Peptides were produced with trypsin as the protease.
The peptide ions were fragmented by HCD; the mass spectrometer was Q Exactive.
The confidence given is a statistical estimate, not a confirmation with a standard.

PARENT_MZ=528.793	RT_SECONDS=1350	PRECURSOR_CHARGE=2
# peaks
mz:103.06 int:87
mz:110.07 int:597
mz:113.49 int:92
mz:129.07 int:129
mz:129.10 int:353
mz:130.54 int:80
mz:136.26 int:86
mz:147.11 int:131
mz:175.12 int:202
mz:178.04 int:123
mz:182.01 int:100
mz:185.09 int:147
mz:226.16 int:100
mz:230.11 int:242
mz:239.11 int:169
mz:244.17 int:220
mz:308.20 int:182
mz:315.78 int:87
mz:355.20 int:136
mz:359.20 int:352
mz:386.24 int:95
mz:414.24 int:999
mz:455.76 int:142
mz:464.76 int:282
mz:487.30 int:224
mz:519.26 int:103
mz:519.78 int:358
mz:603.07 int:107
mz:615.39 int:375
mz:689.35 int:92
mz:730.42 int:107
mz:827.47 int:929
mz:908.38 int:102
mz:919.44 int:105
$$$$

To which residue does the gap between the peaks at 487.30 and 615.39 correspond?
Gap: 128.09 | Match: lysine (K) | Residue mass: 128.09

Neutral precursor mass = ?
Using (m/z − 1.00728) × 2, the mass is 1055.571 Da.

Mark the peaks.
175.12 → y1
359.20 → y3
487.30 → y4
615.39 → y5
308.20 → y5^2
730.42 → y6
827.47 → y7
414.24 → y7^2
464.76 → y8^2
129.07 → b2
230.11 → b3
455.76 → y8-H2O^2
519.78 → precursor-H2O^2
185.09 → internal-PS
226.16 → internal-KP

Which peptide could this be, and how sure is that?
GATPDKKPSR [99%]

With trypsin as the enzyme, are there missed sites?
1 missed: after K6.

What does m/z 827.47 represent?
Ion: y7. m/z: 827.47. Corresponds to the last 7 residues (PDKKPSR), charge 1+.

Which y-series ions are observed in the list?
y1, y3, y4, y5, y6, y7 and y8.

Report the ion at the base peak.
Peak m/z 414.24 -> y7^2: the last 7 residues (PDKKPSR), charge 2+.